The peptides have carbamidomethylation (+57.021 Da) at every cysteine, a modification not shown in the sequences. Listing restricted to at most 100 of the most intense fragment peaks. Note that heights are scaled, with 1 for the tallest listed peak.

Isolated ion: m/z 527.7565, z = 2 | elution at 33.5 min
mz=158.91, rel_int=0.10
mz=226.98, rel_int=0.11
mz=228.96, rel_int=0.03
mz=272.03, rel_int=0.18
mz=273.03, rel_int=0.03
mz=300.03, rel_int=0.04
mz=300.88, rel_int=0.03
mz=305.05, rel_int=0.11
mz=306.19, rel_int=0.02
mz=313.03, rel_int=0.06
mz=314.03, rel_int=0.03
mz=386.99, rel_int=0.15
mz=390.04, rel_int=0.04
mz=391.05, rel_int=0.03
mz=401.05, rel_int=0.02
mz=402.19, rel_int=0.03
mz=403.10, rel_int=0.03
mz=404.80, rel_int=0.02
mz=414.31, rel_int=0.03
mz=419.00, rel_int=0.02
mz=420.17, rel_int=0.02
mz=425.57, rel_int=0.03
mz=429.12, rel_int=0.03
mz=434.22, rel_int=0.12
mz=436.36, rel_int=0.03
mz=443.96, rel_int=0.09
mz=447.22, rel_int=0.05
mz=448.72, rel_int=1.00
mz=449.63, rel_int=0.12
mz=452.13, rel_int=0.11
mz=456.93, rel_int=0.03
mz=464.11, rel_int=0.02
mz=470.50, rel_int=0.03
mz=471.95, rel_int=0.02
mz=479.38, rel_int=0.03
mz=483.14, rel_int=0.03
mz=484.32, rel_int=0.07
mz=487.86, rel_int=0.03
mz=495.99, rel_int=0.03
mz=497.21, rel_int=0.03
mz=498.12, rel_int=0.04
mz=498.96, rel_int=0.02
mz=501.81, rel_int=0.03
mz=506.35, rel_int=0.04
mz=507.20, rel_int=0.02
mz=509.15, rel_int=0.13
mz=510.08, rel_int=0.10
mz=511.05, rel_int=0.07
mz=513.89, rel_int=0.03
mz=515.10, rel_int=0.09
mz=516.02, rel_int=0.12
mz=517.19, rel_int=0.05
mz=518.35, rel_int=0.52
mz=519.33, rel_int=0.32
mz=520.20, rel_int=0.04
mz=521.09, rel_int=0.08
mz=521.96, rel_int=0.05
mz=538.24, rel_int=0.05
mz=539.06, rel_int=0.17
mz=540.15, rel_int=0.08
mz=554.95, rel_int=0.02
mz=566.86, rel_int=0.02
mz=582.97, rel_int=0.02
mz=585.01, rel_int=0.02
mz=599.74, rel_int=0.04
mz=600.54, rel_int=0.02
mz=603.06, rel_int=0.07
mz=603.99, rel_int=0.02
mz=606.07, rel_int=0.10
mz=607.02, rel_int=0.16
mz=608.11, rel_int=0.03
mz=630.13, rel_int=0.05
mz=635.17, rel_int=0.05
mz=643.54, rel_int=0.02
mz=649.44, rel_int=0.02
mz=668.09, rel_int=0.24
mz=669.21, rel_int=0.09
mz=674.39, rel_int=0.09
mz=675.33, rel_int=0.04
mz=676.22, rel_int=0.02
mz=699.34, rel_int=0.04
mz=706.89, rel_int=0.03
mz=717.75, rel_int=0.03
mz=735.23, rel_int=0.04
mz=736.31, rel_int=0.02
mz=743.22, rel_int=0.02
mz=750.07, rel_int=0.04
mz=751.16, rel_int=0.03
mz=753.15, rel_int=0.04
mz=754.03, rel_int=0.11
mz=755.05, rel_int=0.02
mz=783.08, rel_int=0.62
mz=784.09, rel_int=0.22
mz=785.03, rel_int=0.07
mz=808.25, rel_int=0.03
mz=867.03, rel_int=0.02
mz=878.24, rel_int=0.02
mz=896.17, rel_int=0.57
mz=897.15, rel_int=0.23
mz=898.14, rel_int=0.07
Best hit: SALDESFSAK 0.99
PTMs: none; Formula: C45H71N11O18; Monoisotopic mass: 1053.4979 Da; Error: +0.6 ppm; Share of listed intensity explained: 57%; Neutral mass: 1053.498 Da; Stretches of unproven order: S1-A2, S8-K10
Fragment assignments:
158.91 → b_2
272.03 → b_3
305.05 → y_3
386.99 → b_4
448.72 → y_8^2
452.13 → y_4
498.12 → b_5-H2O
516.02 → b_5
517.19 → b_5 M+1
518.35 → precursor-H2O^2
521.09 → y_5-H2O
539.06 → y_5
540.15 → y_5 M+1
603.06 → b_6
603.99 → b_6 M+1
668.09 → y_6
669.21 → y_6 M+1
750.07 → b_7
751.16 → b_7 M+1
783.08 → y_7
784.09 → y_7 M+1
878.24 → y_8-H2O
896.17 → y_8
897.15 → y_8 M+1

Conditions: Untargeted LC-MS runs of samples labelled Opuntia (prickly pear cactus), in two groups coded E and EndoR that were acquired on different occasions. Protease for the digest: trypsin. Ion dissociation was performed by CID. Low-resolution MS/MS; allow 0.5 m/z on fragment masses.